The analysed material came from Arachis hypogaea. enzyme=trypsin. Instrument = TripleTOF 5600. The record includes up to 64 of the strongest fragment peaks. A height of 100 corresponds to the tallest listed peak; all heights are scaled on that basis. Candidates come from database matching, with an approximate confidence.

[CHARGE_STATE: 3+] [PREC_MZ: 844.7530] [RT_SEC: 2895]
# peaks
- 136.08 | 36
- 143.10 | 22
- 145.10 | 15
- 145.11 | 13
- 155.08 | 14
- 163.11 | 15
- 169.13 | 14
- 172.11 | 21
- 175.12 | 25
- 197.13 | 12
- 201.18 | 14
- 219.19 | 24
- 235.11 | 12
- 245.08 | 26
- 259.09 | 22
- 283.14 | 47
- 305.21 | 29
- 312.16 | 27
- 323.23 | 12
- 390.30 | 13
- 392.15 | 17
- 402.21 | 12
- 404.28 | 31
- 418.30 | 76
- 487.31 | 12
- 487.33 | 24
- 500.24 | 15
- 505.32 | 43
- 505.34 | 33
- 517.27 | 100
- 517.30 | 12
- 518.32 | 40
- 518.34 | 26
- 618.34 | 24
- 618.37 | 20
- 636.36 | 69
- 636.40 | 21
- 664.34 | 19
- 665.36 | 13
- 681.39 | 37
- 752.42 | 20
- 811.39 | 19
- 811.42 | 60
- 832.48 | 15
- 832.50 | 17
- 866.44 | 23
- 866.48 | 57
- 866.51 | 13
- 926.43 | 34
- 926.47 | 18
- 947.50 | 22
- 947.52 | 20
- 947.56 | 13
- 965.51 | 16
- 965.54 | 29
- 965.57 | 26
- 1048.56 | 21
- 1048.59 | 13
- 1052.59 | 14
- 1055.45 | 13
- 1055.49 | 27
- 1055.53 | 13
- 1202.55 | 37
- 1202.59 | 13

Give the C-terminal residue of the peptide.
R = arginine.

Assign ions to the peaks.
y(1) +R = 175.12 | y(5) = 517.27 | y(6) +F = 664.34 | y(7) +F = 811.42 | y(8) +D = 926.43 | y(9) +E = 1055.49 | y(10) +F = 1202.55 | b(1) +(+304.21)-I = 418.30 | b(2) +S = 505.34 | b(3) +M = 636.36 | b(5) +PV = 832.50 | b(6) +N(+0.98) = 947.52 | b(7) +T = 1048.56 | y(4)-H2O = 402.21 | y(5)-NH3 = 500.24 | b(2)-H2O = 487.33 | a(1) = 390.30 | internal PGQ = 283.14 | internal FED = 392.15 | tag ion = 305.21

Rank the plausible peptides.
(+304.21)-ISMPVN(+0.98)TPGQFEDFFPASSR
Match probability: 98%

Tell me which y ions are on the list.
y1, y5, y6, y7, y8, y9 and y10.

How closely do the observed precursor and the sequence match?
The error is +2.5 ppm relative to the theoretical m/z of 844.7509.